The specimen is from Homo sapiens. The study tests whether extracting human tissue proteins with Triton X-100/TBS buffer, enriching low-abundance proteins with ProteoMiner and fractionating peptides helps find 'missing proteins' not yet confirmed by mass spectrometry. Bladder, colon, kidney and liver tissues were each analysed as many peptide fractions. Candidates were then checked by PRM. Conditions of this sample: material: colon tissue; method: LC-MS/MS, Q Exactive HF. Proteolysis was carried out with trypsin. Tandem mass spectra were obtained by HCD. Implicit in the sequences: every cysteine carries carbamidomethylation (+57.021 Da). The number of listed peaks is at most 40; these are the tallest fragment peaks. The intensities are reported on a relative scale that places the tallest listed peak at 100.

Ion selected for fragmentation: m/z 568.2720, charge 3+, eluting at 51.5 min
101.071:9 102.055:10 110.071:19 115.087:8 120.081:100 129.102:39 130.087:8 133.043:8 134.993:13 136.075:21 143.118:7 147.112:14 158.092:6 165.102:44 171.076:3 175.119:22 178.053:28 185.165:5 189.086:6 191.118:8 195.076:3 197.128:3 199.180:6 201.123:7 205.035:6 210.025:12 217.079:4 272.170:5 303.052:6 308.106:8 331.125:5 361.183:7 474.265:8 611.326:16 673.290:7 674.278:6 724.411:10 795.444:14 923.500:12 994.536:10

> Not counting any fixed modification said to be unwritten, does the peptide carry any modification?
No modification to report.

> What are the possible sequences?
1. FCSENAAQALHLGER - 99%

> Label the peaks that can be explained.
175.119 y1, 361.183 y3, 474.265 y4, 611.326 y5, 724.411 y6, 795.444 y7, 923.500 y8, 994.536 y9, 308.106 b2, 158.092 y1-NH3, 331.125 int SEN, 101.071 immonium Q, 102.055 immonium E, 110.071 immonium H, 120.081 immonium F, 133.043 immonium C(cam)

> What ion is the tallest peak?
The peak at m/z 120.081 is assigned to immonium F, which represents the immonium ion of phenylalanine.